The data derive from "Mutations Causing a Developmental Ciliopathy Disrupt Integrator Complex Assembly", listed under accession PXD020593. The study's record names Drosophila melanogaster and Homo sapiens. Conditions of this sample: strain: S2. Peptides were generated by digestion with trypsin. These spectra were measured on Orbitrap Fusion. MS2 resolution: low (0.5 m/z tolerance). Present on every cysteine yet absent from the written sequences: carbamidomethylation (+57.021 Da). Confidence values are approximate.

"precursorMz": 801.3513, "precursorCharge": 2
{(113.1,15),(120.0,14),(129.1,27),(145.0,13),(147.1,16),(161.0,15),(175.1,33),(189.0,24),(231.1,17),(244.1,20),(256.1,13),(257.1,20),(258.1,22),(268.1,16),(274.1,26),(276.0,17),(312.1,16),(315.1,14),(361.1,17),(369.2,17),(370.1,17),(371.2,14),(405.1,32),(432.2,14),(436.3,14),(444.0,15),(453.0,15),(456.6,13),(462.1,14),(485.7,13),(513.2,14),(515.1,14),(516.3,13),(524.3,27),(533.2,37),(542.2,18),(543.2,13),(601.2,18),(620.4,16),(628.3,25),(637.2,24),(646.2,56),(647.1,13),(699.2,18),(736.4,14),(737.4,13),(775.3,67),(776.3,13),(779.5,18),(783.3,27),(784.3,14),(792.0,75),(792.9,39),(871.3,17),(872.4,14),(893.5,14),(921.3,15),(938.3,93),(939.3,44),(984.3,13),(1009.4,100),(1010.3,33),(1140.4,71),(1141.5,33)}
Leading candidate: GMSGEMAYELQTER
Estimated probability: 99%
Modified residues: none
Precursor error: +1.2 ppm
From protein: Hemolectin (Hml, Q9U5D0)
Location: 419-432
Measured neutral mass: 1600.688 Da
Fragment matches: 161.0 is a2 | 175.1 is y1 | 189.0 is b2 | 258.1 is b3-H2O | 276.0 is b3 | 315.1 is b4-H2O | 405.1 is y3 | 444.0 is b5-H2O | 462.1 is b5 | 533.2 is y4 | 628.3 is y5-H2O | 646.2 is y5 | 647.1 is y5 iso1 | 775.3 is y6 | 776.3 is y6 iso1 | 792.0 is parent-H2O++ | 921.3 is y7-NH3 | 938.3 is y7 | 939.3 is y7 iso1 | 1009.4 is y8 | 1010.3 is y8 iso1 | 1140.4 is y9 | 1141.5 is y9 iso1